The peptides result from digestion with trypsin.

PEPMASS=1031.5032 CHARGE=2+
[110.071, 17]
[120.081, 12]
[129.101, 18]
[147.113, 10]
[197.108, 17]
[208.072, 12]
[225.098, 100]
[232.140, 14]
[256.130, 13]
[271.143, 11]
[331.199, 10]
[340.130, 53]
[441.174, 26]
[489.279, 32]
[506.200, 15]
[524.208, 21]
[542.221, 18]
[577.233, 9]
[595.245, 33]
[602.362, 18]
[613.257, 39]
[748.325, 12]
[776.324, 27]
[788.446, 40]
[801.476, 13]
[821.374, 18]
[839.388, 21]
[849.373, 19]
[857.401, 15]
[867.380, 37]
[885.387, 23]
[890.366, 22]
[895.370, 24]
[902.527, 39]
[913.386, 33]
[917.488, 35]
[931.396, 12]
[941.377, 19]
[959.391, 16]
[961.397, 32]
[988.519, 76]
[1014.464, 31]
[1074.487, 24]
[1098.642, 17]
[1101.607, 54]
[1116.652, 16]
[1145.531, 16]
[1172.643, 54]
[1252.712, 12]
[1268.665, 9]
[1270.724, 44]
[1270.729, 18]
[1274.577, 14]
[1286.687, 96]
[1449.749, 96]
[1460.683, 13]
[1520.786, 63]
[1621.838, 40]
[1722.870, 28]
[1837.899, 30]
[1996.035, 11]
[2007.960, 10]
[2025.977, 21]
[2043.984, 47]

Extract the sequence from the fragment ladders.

With a charge of 2+, the precursor at m/z 1031.5032 amounts to 2060.992 Da as a neutral molecule.

In the y series, reading runs from the C-terminus and begins at water plus a proton (19.018):
y2 232.140: +213.122 = a gap that may be G + R, or N + V (this step gives no order)
y 489.279: +257.139 = a gap that may be E + K, or R + T (this step gives no order)
y 602.362: +113.083 = L/I
y 788.446: +186.084 = W
y 917.488: +129.042 = E
y 988.519: +71.031 = A
y 1101.607: +113.088 = L/I
y 1172.643: +71.036 = A
y 1286.687: +114.044 = N
y 1449.749: +163.062 = Y
y 1520.786: +71.037 = A
y 1621.838: +101.052 = T
y 1722.870: +101.032 = T
y 1837.899: +115.029 = D
Subtracting the last y ion from MH+: 224.10 = a gap that may be H + S (this step gives no order)

b series, read from the N-terminus, starting from a proton (1.007):
b2 225.098: +224.091 = a gap that may be H + S (this step gives no order)
b3 340.130: +115.032 = D
b4 441.174: +101.044 = T
b5 542.221: +101.047 = T
b6 613.257: +71.036 = A
b7 776.324: +163.067 = Y
b8 890.366: +114.042 = N
b9 961.397: +71.031 = A
b10 1074.487: +113.090 = L/I
b11 1145.531: +71.044 = A
b12 1274.577: +129.046 = E

What the steps support is {224.091}DTTAYNALAEWL{257.139}{213.122}; they leave the rest open. Each L may be isoleucine.

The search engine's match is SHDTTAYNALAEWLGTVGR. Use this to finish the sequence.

224.091 = SH (calculated 224.091)
257.139 = GTV (calculated 257.138)
213.122 = GR (calculated 213.123)
The whole peptide comes to 2060.992 Da, against 2060.992 measured.

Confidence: confident, 99%
Interpreted peaks:
m/z 225.098: b2
m/z 1286.687: y12
m/z 1449.749: y13
m/z 988.519: y9
m/z 1520.786: y14
m/z 1101.607: y10
m/z 1172.643: y11
m/z 340.130: b3
m/z 1621.838: y15
m/z 788.446: y7
m/z 613.257: b6
m/z 917.488: y8
m/z 595.245: b6-H2O
m/z 961.397: b9
m/z 489.279: y5
m/z 1837.899: y17
m/z 1722.870: y16
m/z 776.324: b7
m/z 441.174: b4
m/z 1074.487: b10
m/z 890.366: b8
m/z 524.208: b5-H2O
m/z 602.362: y6
m/z 542.221: b5
m/z 110.071: immonium H
m/z 1145.531: b11
m/z 857.401: b16-H2O^2+
m/z 1274.577: b12
m/z 232.140: y2
m/z 748.325: a7
m/z 1268.665: y12-H2O